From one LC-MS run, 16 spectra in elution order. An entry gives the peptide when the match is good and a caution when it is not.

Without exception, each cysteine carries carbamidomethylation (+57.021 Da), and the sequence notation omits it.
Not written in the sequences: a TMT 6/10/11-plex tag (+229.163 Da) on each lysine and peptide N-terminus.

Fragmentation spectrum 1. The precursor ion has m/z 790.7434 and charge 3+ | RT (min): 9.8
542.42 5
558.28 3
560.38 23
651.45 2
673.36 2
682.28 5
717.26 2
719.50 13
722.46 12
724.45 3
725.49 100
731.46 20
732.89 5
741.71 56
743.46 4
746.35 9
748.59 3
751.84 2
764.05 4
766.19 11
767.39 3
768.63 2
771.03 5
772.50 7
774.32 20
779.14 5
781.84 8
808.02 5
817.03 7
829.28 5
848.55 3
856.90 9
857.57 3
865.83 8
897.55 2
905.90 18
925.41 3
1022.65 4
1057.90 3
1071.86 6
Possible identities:
1. AANRT(ph)PPKS(ph)PGDPSK, probability 90%
Taxon: Homo sapiens
Peak identities: 542.42 is y3-H2O; 560.38 is y3; 722.46 is b9-H3PO4(2+); 725.49 is b5-H3PO4 or y10-H3PO4(2+); 771.03 is b10-H3PO4(2+); 774.32 is y10(2+); 848.55 is b11(2+); 856.90 is b12-H3PO4(2+); 905.90 is b12(2+) or b13-H3PO4(2+)

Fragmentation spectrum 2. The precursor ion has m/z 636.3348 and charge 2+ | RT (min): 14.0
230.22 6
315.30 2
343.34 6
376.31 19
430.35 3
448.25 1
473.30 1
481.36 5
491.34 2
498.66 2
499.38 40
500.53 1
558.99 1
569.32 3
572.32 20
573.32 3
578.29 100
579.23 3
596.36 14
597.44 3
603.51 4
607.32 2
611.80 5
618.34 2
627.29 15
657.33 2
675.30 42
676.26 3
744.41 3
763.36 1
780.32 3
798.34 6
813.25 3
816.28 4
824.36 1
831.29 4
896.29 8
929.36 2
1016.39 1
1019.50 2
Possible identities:
1. ISS(ph)PSDK, probability 98%
Taxon: Homo sapiens
Peak identities: 315.30 is a1; 343.34 is b1; 376.31 is y1; 430.35 is b2; 491.34 is y2; 499.38 is b3-H3PO4; 500.53 is b3-H3PO4 isotope; 569.32 is a3; 578.29 is y3; 596.36 is b4-H3PO4; 627.29 is prec-H2O(2+); 657.33 is y4-H2O; 675.30 is y4; 744.41 is y5-H3PO4; 763.36 is b5-H2O; 798.34 is b6-H3PO4; 824.36 is y5-H2O; 831.29 is y6-H3PO4; 896.29 is b6; 929.36 is y6

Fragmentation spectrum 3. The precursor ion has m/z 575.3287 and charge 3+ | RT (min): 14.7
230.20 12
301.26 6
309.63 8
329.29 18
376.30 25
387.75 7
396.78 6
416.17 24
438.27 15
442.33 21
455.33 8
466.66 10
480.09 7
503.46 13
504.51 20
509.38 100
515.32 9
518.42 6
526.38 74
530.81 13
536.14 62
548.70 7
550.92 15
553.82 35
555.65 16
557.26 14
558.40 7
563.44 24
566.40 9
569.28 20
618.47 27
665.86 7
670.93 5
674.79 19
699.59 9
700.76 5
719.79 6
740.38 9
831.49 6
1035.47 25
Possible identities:
1. T(ph)LQNQLVELK, probability 70%
2. ET(ph)PVLTRIEK, probability 10%
Peak identities, assuming the first: 309.63 is y3(2+); 376.30 is y1; 416.17 is y5(2+); 455.33 is b6-H3PO4(2+); 480.09 is y6(2+); 504.51 is b6(2+); 553.82 is b7(2+); 618.47 is y3 or b8(2+); 665.86 is b9-H2O(2+); 674.79 is b9(2+); 699.59 is y4-H2O; 700.76 is y4-H2O isotope

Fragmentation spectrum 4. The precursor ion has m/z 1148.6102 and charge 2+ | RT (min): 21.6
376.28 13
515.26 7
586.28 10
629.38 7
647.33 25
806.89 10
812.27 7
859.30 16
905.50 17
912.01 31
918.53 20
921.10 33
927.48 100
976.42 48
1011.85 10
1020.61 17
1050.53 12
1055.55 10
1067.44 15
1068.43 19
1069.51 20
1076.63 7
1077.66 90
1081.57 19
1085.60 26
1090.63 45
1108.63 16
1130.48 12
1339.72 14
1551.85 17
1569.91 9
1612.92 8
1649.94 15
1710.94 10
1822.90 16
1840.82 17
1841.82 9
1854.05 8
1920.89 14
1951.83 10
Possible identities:
1. DGLAPEKTS(ph)PDRDK, probability 90%
2. DGLAPEKT(ph)SPDRDK, probability 10%
Taxon: Homo sapiens
Peak identities, assuming the first: 376.28 is y1; 515.26 is b3; 586.28 is b4; 629.38 is y3-H2O; 647.33 is y3; 806.89 is y10-H3PO4(2+); 812.27 is b6; 859.30 is y5; 912.01 is b13-H3PO4(2+); 927.48 is y13-H3PO4(2+); 976.42 is y13(2+); 1339.72 is b9-H3PO4; 1551.85 is b11-H3PO4; 1612.92 is y10-H3PO4; 1649.94 is b11; 1710.94 is y10; 1822.90 is b13-H3PO4; 1854.05 is y13-H3PO4; 1920.89 is b13; 1951.83 is y13

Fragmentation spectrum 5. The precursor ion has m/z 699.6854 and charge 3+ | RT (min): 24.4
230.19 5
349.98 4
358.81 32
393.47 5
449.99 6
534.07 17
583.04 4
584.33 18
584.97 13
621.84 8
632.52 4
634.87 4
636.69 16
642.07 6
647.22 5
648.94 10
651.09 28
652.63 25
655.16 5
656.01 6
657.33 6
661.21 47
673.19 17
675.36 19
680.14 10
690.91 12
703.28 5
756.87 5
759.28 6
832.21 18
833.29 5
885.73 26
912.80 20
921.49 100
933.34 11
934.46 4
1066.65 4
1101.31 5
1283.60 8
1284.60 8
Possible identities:
1. PCSEETPAIS(ph)PSKR, probability 85%
2. PCSEETPAISPS(ph)KR, probability 15%
Taxon: Homo sapiens
Peak identities, assuming the first: 358.81 is y4(2+); 393.47 is y5-H3PO4(2+); 449.99 is y6-H3PO4(2+); 534.07 is y8-H3PO4(2+) or y7(2+); 583.04 is y8(2+); 584.33 is y9-H3PO4(2+); 648.94 is y10-H3PO4(2+); 675.36 is a4; 690.91 is b11-H3PO4(2+); 703.28 is b4; 756.87 is y12-H3PO4(2+); 832.21 is b5; 833.29 is b5 isotope; 885.73 is y13(2+); 912.80 is b13-H3PO4(2+); 933.34 is b6; 934.46 is b6 isotope; 1066.65 is y8-H3PO4; 1101.31 is b8; 1283.60 is b10-H3PO4; 1284.60 is b10-H3PO4 isotope

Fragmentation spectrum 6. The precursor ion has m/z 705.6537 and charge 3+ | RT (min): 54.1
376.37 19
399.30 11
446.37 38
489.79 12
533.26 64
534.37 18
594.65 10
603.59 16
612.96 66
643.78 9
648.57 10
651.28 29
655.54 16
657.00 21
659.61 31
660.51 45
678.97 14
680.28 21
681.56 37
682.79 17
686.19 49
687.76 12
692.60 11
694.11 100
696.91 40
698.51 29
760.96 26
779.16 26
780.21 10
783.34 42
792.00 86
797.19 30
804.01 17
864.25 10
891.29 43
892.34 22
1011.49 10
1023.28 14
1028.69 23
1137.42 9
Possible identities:
1. SANNT(ph)PENSPNFPNFR, probability 55%
2. S(ph)ANNTPENSPNFPNFR, probability 30%
Taxon: Homo sapiens
Peak identities, assuming the first: 446.37 is y7(2+); 489.79 is y8(2+); 533.26 is y4; 534.37 is y4 isotope; 612.96 is b9(2+); 659.61 is y11(2+); 680.28 is y5; 779.16 is b5-H2O; 780.21 is b5-H2O isotope; 792.00 is b12(2+); 797.19 is b5; 864.25 is y14(2+); 891.29 is y7; 892.34 is y7 isotope; 1023.28 is b7; 1137.42 is b8

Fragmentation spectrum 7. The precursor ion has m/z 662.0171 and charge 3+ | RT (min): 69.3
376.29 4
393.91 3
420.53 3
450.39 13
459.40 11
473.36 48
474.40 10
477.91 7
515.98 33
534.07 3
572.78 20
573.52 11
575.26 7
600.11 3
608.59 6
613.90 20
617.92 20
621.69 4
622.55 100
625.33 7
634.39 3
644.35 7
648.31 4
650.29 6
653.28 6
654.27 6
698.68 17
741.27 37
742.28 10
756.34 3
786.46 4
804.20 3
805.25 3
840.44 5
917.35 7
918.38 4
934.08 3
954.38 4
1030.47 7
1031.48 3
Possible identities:
1. AESEASLLNVST(ph)PK, probability 95%
Taxon: Homo sapiens
Peak identities: 376.29 is y1; 450.39 is b7-H2O(2+); 459.40 is b7(2+); 473.36 is y2; 474.40 is y2 isotope; 515.98 is b8(2+); 572.78 is b9(2+); 622.55 is b10(2+); 634.39 is y9(2+); 741.27 is y4; 742.28 is y4 isotope; 840.44 is y5; 917.35 is b7; 918.38 is b7 isotope; 954.38 is y6; 1030.47 is b8; 1031.48 is b8 isotope

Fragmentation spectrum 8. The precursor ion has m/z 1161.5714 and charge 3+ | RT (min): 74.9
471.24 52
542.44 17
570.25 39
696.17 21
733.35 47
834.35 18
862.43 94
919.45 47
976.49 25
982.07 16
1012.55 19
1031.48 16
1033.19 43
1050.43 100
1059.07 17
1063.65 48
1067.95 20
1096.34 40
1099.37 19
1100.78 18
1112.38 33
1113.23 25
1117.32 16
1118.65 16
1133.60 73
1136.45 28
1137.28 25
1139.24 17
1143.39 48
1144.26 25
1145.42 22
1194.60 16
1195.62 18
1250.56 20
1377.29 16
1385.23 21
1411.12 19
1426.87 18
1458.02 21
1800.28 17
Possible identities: none found

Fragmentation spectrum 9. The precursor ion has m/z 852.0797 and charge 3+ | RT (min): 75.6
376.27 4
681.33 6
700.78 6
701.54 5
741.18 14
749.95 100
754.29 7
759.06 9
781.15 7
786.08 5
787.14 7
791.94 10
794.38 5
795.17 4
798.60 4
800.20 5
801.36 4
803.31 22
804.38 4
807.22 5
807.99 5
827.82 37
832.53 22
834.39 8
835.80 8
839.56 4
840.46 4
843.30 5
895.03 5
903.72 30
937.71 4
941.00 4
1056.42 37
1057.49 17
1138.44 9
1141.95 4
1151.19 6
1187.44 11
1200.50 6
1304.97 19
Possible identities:
1. SS(ph)PPAPPLPPGSGSPGT(ph)PQALPR, probability 30%
2. SS(ph)PPAPPLPPGSGS(ph)PGTPQALPR, probability 20%
Peak identities, assuming the first: 681.33 is y6; 700.78 is y15-H3PO4(2+); 741.18 is y15-H2O(2+) or y15-NH3(2+); 749.95 is y15(2+); 903.72 is y18(2+); 1056.42 is b8; 1057.49 is b8 isotope

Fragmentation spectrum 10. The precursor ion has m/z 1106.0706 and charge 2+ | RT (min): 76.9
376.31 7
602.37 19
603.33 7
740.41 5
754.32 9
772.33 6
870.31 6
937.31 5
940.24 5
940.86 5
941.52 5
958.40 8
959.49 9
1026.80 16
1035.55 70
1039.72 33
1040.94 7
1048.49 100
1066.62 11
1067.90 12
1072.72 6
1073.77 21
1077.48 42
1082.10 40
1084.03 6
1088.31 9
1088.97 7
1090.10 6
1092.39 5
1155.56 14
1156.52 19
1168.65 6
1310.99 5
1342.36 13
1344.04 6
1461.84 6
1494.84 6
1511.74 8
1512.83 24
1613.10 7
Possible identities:
1. VQGLLENGDSVTS(ph)PEK, probability 85%
2. VQGLLENGDSVT(ph)SPEK, probability 10%
Taxon: Homo sapiens
Peak identities, assuming the first: 376.31 is y1; 602.37 is y3; 603.33 is y3 isotope; 740.41 is b5; 772.33 is y5-H3PO4; 870.31 is y5; 958.40 is y7-H3PO4; 1073.77 is y8-H3PO4; 1155.56 is b9; 1342.36 is y10; 1511.74 is b13-H3PO4

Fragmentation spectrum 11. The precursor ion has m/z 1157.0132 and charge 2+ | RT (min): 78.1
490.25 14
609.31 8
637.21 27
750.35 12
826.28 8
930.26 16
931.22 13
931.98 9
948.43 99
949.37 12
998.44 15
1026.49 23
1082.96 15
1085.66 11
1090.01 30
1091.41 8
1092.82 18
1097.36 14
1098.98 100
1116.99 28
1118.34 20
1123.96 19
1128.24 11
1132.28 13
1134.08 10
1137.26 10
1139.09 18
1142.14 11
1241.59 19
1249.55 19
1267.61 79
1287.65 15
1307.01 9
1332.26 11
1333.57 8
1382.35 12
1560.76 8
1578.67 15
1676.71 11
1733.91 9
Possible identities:
1. EMFPYEAST(ph)PTGISASCR, probability 55%
2. EMFPYEAS(ph)TPTGISASCR, probability 35%
Taxon: Homo sapiens
Peak identities, assuming the first: 490.25 is b2; 609.31 is a3; 637.21 is b3; 750.35 is y7; 948.43 is y9; 949.37 is y9 isotope; 998.44 is a6; 1026.49 is b6; 1267.61 is b9-H3PO4; 1287.65 is y12; 1578.67 is y15-H3PO4; 1676.71 is y15; 1733.91 is b13

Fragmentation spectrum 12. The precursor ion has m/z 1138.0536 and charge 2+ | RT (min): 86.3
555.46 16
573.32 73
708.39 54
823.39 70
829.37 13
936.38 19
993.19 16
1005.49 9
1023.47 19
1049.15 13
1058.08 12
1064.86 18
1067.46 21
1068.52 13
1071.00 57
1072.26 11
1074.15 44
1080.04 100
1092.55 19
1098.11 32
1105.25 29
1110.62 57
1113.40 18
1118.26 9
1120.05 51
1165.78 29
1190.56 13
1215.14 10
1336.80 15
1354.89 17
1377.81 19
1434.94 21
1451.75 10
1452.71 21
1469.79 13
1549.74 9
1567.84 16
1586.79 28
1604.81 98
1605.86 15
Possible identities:
1. SIYDDISSPGLGST(ph)PLTSR, probability 75%
2. SIYDDISSPGLGS(ph)TPLTSR, probability 20%
Taxon: Homo sapiens
Peak identities, assuming the first: 555.46 is y5-H2O; 573.32 is y5; 708.39 is b4; 823.39 is b5; 936.38 is b6; 1005.49 is b7-H2O; 1023.47 is b7; 1067.46 is y11-H3PO4; 1092.55 is b8-H2O; 1110.62 is b8; 1165.78 is y11; 1354.89 is y14-H3PO4; 1377.81 is b11; 1434.94 is b12; 1452.71 is y14; 1469.79 is y15-H3PO4; 1549.74 is y15-H2O; 1567.84 is y15; 1604.81 is b14-H3PO4; 1605.86 is b14-H3PO4 isotope

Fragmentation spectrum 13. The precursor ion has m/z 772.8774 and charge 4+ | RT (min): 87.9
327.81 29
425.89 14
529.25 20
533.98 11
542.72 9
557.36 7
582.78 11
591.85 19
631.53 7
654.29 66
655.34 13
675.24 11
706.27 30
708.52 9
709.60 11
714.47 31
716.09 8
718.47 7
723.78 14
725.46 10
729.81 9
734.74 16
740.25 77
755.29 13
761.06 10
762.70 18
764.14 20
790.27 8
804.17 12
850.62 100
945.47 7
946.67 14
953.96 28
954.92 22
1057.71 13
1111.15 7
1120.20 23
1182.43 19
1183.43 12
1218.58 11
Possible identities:
1. TYET(ph)PPPSPGLDPTFSNQPVPPDAVR, probability 75%
2. T(ph)YETPPPSPGLDPTFSNQPVPPDAVR, probability 10%
Peak identities, assuming the first: 327.81 is y6(2+); 425.89 is y8(2+); 557.36 is y5; 654.29 is y6; 655.34 is y6 isotope; 706.27 is b4-H3PO4; 714.47 is y13(2+); 725.46 is b11(2+); 762.70 is y14(2+); 804.17 is b4; 850.62 is y8; 953.96 is y18(2+); 1111.15 is b18-H2O(2+); 1120.20 is b18(2+); 1182.43 is b8; 1183.43 is b8 isotope

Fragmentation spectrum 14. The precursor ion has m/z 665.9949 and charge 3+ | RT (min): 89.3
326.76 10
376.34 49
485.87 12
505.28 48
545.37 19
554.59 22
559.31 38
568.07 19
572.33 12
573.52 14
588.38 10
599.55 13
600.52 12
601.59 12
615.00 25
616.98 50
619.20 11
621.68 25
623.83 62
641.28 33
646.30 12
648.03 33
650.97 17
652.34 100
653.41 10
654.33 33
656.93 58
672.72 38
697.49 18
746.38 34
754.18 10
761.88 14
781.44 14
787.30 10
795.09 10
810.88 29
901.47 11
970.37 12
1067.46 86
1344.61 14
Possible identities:
1. ELTVDNS(ph)FEFEK, probability 99%
Taxon: Homo sapiens
Peak identities: 326.76 is y3(2+); 376.34 is y1; 485.87 is b7-H3PO4(2+); 505.28 is y2; 545.37 is a3; 559.31 is b8-H3PO4(2+); 599.55 is b8-H2O(2+); 623.83 is b9-H3PO4(2+); 652.34 is y3; 653.41 is y3 isotope; 672.72 is b9(2+); 697.49 is b10-H3PO4(2+); 746.38 is b10(2+); 761.88 is b11-H3PO4(2+); 781.44 is y4; 901.47 is b6; 1344.61 is b9

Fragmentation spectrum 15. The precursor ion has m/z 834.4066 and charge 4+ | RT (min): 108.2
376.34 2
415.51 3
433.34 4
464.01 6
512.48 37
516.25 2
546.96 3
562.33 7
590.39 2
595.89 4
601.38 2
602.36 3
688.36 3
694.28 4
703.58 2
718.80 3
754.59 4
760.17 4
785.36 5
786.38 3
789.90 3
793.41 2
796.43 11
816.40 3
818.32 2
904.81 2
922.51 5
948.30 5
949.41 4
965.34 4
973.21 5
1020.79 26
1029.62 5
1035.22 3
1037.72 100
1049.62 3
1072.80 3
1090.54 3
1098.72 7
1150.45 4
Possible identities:
1. DVEDFITTSFDSQETLSS(ph)PPPGLEGK, probability 85%
Taxon: Homo sapiens
Peak identities: 376.34 is y1; 433.34 is y2; 512.48 is y8(2+); 546.96 is y9-H3PO4(2+); 562.33 is y3; 590.39 is y10-H3PO4(2+); 688.36 is b4; 922.51 is b14(2+); 1020.79 is b16-H2O(2+); 1029.62 is b16(2+); 1150.45 is b8

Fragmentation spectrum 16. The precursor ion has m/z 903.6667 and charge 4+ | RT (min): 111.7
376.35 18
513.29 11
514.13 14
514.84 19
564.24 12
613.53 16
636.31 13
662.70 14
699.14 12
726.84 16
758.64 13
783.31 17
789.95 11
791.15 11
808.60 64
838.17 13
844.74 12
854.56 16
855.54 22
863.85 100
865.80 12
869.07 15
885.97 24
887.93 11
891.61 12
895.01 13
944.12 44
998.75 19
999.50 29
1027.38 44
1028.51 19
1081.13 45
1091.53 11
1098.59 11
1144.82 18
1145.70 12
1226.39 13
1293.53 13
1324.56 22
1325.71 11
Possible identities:
1. S(ph)PVDESGDEVQYGDVPVENGMAPFFEMK, probability 50%
2. SPVDES(ph)GDEVQYGDVPVENGMAPFFEMK, probability 40%
Taxon: Homo sapiens
Peak identities, assuming the first: 376.35 is y1; 636.31 is y3; 783.31 is y4; 808.60 is b12(2+); 863.85 is y13(2+); 944.12 is b15(2+); 1027.38 is y6; 1028.51 is y6 isotope; 1098.59 is y7; 1144.82 is y18(2+); 1226.39 is b10-H3PO4; 1293.53 is b22(2+); 1324.56 is b10; 1325.71 is b10 isotope

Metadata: The sample was sourced from Homo sapiens. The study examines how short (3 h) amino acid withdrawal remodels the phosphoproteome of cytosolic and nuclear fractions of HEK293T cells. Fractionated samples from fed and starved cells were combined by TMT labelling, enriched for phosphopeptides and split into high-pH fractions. Nuclear/cytosolic fractionation; LysC/trypsin digestion, TMT labelling and pooling, Fe-NTA phosphopeptide enrichment, high-pH reversed-phase fractionation (6 fractions); nanoLC on Accucore150 C18, Orbitrap Fusion Lumos, SPS-MS3 TMT. Sample conditions: strain: HEK293T; material: cells; extract: phosphopeptide enrichment (Fe-NTA); fraction: 5. For digestion, trypsin was used. The mass spectrometer used was Orbitrap Fusion Lumos, with CID as the fragmentation method. Fragment m/z values are accurate only to about 0.5.